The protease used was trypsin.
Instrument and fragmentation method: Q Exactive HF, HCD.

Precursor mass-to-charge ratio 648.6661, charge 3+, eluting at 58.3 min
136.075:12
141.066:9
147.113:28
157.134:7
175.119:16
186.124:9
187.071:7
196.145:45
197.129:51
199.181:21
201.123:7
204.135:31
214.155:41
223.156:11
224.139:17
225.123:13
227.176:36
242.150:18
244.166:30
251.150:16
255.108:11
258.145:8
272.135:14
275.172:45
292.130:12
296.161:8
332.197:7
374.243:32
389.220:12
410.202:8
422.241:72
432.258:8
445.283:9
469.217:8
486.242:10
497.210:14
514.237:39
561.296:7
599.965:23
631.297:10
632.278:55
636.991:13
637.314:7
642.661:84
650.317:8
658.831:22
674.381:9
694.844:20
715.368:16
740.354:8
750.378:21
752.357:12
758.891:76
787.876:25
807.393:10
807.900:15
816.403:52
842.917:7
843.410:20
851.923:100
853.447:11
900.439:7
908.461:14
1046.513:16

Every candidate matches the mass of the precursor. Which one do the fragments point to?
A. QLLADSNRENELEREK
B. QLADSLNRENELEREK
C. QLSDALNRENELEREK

B, which is QLADSLNRENELEREK. b and y ions matched in the spectrum: 9 for A, 12 for B and 10 for C.

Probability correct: 99%
Explained peaks: {"147.113": "y1+", "432.258": "y3+", "561.296": "y4+", "674.381": "y5+", "1046.513": "y8+", "658.831": "y10++", "715.368": "y11++", "758.891": "y12++", "816.403": "y13++", "851.923": "y14++", "908.461": "y15++", "242.150": "b2+", "258.145": "y2-H2O+", "900.439": "y7-NH3+", "650.317": "y10-NH3++", "750.378": "y12-NH3++", "807.393": "y13-H2O++", "842.917": "y14-H2O++", "843.410": "y14-NH3++", "224.139": "b2-H2O+", "225.123": "b2-NH3+", "296.161": "b3-NH3+", "410.202": "b4-H2O+", "214.155": "a2+", "642.661": "p-H2O+++", "187.071": "internal-AD", "201.123": "internal-SL", "514.237": "internal-NREN", "807.900": "y13-H2O++ isotope"}